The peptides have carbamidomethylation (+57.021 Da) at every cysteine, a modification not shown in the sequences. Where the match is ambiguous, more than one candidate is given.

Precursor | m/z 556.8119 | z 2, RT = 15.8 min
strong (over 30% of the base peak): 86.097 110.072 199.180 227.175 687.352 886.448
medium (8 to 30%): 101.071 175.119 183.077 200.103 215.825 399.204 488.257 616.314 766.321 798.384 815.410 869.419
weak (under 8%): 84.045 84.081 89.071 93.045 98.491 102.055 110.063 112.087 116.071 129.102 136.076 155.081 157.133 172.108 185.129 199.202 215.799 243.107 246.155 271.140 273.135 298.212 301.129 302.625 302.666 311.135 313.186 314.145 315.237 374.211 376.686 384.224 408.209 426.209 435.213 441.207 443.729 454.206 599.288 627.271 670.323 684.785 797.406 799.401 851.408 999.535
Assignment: ILAQAQNQAR, almost certain, 99%
Chemical formula: C46H81N17O15
Calculated mass: 1111.6098 Da
Precursor error: -0.5 ppm
Explained intensity: 77%
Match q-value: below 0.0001
Neutral mass: 1111.609 Da
Order not shown by the fragments: none
Matched peaks: 84.045 [immonium Q-NH3], 86.097 [immonium L/I], 101.071 [immonium Q], 112.087 [immonium R-NH3], 157.133 [internal LA-CO], 172.108 [internal AQ-CO], 175.119 [y1], 185.129 [internal LA], 199.180 [a2], 200.103 [internal AQ], 227.175 [b2], 243.107 [internal QN], 246.155 [y2], 271.140 [internal AQA], 298.212 [b3], 313.186 [internal LAQ], 314.145 [internal AQN], 374.211 [y3], 384.224 [internal LAQA], 408.209 [y7++], 435.213 [y8-NH3++], 443.729 [y8++], 488.257 [y4], 599.288 [y5-NH3], 616.314 [y5], 670.323 [y6-NH3], 687.352 [y6], 798.384 [y7-NH3], 815.410 [y7], 869.419 [y8-NH3], 886.448 [y8], 999.535 [y9]

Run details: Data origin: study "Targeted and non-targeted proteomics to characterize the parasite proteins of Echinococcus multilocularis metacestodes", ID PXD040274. The analysed material came from Echinococcus multilocularis. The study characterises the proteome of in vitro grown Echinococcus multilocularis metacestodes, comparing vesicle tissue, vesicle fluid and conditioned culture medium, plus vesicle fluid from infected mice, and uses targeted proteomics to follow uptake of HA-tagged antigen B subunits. Experimental condition: material: metacestode vesicle tissue; method: nanoLC C18, Q Exactive, data-dependent label-free. Digest: trypsin. Fragmentation was carried out by HCD.